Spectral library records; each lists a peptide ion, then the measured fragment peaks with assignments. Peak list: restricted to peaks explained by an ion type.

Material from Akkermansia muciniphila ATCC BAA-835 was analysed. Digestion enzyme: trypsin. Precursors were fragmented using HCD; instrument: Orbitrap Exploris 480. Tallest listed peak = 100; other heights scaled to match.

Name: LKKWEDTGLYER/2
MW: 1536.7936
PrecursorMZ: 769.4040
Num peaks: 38
101.107 2 imm. K
159.091 3 imm. W
175.119 11 y1
225.160 3 b2-NH3
242.186 25 b2
257.197 9 internal-KK
304.161 2 y2
315.181 3 internal-KW
352.270 3 b3-H2O
370.281 10 b3
443.277 2 internal-KKW
467.224 5 y3
528.367 2 a4
538.351 2 b4-H2O
556.361 13 b4
559.250 3 internal-KWED
580.310 2 y4
637.330 9 y5
639.811 3 y10-H2O++
640.299 8 y10-NH3++
648.814 72 y10++
685.401 5 b5
703.850 2 y11-H2O++
704.353 2 y11-NH3++
712.862 23 y11++
713.363 23 y11++ iso1
738.378 35 y6
760.401 5 prec-H2O++
760.897 9 prec-NH3++
800.431 7 b6
853.405 26 y7
901.481 2 b7
964.440 3 y8-H2O
982.447 53 y8
1151.504 2 y9-NH3
1168.527 100 y9
1296.622 34 y10
1363.690 2 b11
Match confidence: 99%

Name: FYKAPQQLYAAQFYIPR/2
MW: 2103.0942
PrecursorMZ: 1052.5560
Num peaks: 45
120.081 5 imm. F
136.075 8 imm. Y
175.119 4 y1
200.139 3 internal-KA
226.118 8 internal-PQ
255.145 3 y2-NH3
272.171 27 y2
283.144 22 a2
292.165 8 internal-YK
311.139 13 b2
354.177 9 internal-PQQ
363.204 3 internal-YKA
385.256 8 y3
439.233 17 b3
467.261 7 internal-PQQL
482.276 5 a4
492.260 25 b4-H2O
510.271 100 b4
548.319 7 y4
607.323 2 b5
630.326 4 internal-PQQLY
695.387 9 y5
701.356 4 internal-PQQLYA
735.383 3 b6
789.415 4 y13-NH3++
797.922 14 y13++
823.445 9 y6
833.441 8 y14++
863.444 3 b7
894.483 16 y7
897.490 20 y15++
897.989 25 y15++ iso1
965.520 22 y8
976.521 5 b8
979.022 3 y16++
979.520 6 y16++ iso1
1128.583 35 y9
1139.593 3 b9
1210.622 4 b10
1241.667 21 y10
1369.727 15 y11
1497.783 6 y12
1577.804 3 y13-NH3
1594.839 95 y13
1665.883 20 y14
Match confidence: 99%

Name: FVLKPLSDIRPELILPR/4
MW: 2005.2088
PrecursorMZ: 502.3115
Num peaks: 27
120.081 47 imm. F
175.119 3 y1
183.149 3 internal-PL-CO
211.144 2 internal-PL
219.149 26 a2
242.186 7 internal-LK
247.144 6 b2
255.146 2 y2-NH3
272.172 6 y2
385.256 5 y3
413.205 2 internal-PLSD
498.341 2 y4
506.971 11 y13+++
549.669 6 y14+++
553.856 30 y9++
611.363 5 y10++
620.387 3 y16+++
654.885 17 y11++
698.402 2 b12++
698.908 3 b12++ iso1
711.427 9 y12++
750.953 4 y13-H2O++
754.947 3 b13++
759.954 100 y13++
811.484 2 b14++
824.000 6 y14++
837.521 3 y7
Match confidence: 99%